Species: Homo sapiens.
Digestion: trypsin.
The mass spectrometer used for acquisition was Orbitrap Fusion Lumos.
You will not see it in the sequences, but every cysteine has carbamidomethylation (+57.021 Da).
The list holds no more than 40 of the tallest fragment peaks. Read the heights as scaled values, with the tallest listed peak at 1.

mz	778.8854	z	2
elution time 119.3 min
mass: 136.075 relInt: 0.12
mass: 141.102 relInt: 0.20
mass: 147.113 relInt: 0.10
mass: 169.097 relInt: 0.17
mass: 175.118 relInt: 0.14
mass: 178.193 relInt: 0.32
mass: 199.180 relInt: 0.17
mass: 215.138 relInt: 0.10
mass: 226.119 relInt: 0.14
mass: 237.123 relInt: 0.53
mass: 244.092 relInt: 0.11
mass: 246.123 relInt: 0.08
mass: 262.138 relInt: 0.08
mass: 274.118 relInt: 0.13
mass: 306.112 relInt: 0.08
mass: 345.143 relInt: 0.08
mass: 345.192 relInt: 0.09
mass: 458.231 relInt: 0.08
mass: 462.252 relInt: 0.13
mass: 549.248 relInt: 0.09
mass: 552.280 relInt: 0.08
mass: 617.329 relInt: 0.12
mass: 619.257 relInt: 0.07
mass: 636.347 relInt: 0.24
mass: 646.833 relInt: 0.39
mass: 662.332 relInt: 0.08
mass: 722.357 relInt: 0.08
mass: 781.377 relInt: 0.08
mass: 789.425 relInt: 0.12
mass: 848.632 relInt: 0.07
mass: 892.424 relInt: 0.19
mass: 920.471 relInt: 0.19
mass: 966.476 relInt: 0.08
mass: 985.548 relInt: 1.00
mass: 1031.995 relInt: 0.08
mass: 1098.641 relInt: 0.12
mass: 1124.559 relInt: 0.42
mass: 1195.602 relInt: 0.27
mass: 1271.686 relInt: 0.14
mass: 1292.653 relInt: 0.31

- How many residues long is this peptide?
  14 residues.

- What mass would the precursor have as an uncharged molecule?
  Evaluating 2 × (m/z − 1.00728) gives 1555.756 Da.

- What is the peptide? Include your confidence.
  {"TYPAGFMDVISIDK": "99%"}

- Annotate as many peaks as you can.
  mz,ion
136.075,Y immonium
147.113,y1
226.119,internal-PAG
237.123,a2
262.138,y2
462.252,y4
646.833,y12++
789.425,y7
920.471,y8
1124.559,y10
1195.602,y11
1292.653,y12

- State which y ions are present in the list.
  y1, y2, y4, y7, y8, y10, y11 and y12.